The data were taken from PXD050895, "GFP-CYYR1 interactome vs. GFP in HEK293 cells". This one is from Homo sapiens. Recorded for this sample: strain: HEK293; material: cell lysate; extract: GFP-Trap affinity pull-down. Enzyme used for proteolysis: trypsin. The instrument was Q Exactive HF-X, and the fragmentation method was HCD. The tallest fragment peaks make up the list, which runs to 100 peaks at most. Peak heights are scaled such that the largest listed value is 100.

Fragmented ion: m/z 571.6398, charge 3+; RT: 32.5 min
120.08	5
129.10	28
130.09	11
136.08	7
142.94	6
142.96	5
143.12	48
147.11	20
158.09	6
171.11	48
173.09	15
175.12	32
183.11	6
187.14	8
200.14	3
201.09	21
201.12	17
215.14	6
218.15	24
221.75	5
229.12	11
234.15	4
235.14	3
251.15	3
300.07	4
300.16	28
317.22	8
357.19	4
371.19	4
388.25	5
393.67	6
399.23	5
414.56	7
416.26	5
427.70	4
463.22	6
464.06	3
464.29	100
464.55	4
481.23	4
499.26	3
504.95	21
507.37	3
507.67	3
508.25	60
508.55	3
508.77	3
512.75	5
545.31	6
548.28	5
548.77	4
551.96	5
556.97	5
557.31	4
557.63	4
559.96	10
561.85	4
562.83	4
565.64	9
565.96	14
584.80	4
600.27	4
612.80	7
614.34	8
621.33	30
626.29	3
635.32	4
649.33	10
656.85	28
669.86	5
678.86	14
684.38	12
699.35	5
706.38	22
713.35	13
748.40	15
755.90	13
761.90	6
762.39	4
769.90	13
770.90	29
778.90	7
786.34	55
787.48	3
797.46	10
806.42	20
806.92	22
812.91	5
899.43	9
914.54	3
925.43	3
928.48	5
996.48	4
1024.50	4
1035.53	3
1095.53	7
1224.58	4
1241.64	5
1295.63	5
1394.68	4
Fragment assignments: 175.12 -> y1; 416.26 -> y3; 545.31 -> y4; 464.29 -> y7^2; 557.31 -> y9^2; 614.34 -> y10^2; 678.86 -> y11^2; 504.95 -> y12^3; 201.09 -> b2; 357.19 -> b3; 600.27 -> b5; 786.34 -> b7; 393.67 -> b7^2; 899.43 -> b8; 584.80 -> b10^2; 649.33 -> b11^2; 713.35 -> b12^2; 769.90 -> b13^2; 158.09 -> y1-17; 399.23 -> y3-17; 684.38 -> y5-17; 797.46 -> y6-17; 669.86 -> y11-18^2; 748.40 -> y12-17^2; 812.91 -> y13-17^2; 173.09 -> a2; 565.64 -> p-18^3; 565.96 -> p-17^3; 300.16 -> int. ADI; 371.19 -> int. EQI
Assignment: AERENADIIREQIR [very strong]
Calculated monoisotopic mass: 1711.8965 Da
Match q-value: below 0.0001
Precursor neutral mass: 1711.898 Da
Order not shown by the fragments: A1-E2, A6-D7, I9-R10